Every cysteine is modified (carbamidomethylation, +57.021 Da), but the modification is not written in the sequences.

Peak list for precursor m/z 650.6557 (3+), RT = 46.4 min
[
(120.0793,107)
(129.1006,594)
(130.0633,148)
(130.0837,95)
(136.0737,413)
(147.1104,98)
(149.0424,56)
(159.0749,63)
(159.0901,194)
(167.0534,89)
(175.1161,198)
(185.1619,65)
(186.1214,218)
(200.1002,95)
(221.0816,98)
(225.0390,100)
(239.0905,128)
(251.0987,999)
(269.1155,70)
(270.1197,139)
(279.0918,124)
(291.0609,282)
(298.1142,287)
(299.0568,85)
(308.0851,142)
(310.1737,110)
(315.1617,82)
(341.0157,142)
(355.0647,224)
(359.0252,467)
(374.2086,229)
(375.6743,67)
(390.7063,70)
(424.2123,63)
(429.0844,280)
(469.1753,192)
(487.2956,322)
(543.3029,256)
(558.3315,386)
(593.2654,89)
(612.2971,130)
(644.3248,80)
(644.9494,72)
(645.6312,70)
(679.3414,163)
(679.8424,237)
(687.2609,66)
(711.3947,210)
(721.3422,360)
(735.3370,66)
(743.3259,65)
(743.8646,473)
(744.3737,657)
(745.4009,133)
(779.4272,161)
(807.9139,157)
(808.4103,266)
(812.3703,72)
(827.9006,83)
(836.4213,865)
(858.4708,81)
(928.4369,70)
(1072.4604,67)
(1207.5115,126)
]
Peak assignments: 175.1161 = y_1 +R | 374.2086 = y_3 +AQ | 487.2956 = y_4 +L | 558.3315 = y_5 +A | 679.3414 = y_11^2 | 743.8646 = y_12^2 +E | 807.9139 = y_13^2 +K | 836.4213 = y_14^2 +G | 279.0918 = b_2 +DY | 593.2654 = b_5 +GKE | 735.3370 = y_12-NH3^2 | 827.9006 = y_14-NH3^2 | 251.0987 = a_2 | 315.1617 = GKE internal | 136.0737 = Imm-Y | 159.0901 = Imm-W | 679.8424 = y_11^2+i | 808.4103 = y_13^2+i
Possible peptides:
1. DYGKEEREAQWALAQR	99%
Modifications: none
Molecular formula: C84H128N26O28
Share of listed intensity explained: 42%
Cleavages seen: 8 of 15
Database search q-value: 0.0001

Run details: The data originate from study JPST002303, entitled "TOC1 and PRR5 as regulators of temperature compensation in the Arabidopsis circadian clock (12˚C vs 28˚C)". Organism(s): Arabidopsis thaliana. The proteins underwent trypsin digestion. MS2 spectra: HCD, acquired on Orbitrap Exploris 480.